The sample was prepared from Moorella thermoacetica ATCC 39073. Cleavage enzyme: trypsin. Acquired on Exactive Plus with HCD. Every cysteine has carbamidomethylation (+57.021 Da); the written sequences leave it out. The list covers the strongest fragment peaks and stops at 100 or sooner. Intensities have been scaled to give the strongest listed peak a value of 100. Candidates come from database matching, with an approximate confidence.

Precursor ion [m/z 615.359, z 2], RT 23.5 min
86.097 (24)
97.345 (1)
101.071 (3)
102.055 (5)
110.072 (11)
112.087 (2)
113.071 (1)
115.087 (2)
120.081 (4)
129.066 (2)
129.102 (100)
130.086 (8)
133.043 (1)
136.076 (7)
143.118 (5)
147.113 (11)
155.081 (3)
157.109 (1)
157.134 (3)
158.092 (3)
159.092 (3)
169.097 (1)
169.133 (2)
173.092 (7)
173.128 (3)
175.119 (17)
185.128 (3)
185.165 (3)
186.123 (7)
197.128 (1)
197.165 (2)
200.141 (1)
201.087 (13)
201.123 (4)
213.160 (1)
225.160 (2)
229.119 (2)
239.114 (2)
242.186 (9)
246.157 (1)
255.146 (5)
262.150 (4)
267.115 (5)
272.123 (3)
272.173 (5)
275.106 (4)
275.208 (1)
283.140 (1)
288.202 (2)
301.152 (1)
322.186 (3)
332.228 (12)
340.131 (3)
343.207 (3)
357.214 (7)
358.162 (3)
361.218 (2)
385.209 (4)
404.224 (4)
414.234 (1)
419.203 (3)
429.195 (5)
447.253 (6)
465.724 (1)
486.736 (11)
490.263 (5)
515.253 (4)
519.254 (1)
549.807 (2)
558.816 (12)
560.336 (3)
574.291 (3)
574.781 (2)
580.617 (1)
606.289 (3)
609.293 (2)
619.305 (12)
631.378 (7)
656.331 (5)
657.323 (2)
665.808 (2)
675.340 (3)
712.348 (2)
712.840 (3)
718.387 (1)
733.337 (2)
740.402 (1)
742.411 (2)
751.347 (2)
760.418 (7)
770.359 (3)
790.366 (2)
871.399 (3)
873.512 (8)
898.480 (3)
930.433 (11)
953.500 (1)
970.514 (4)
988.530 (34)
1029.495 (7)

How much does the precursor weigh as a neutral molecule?
1228.703 Da, found by subtracting 1.00728 from the m/z and multiplying the difference by 2.

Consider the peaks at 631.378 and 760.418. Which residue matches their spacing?
The spacing comes out at 129.040. That corresponds to glutamate (E), residue mass 129.043.

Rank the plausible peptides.
LKDLEAIN[+0.9840]GKK, 99%

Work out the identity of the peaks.
imm L/I = 86.097; imm E = 102.055; y1-H2O = 129.102; y1-NH3 = 130.086; y1 = 147.113; b2-NH3 = 225.160; b2 = 242.186; y2 = 275.208; int(N[+0.9840]GK) = 301.152; y3 = 332.228; b3 = 357.214; int(DLE) = 358.162; int(IN[+0.9840]GK) = 414.234; int(DLEA) = 429.195; y4 = 447.253; y10-H2O++ = 549.807; y10++ = 558.816; y5 = 560.336; y6 = 631.378; y7-H2O = 742.411; y7 = 760.418; y8 = 873.512; b8 = 898.480; y9-H2O = 970.514; y9 = 988.530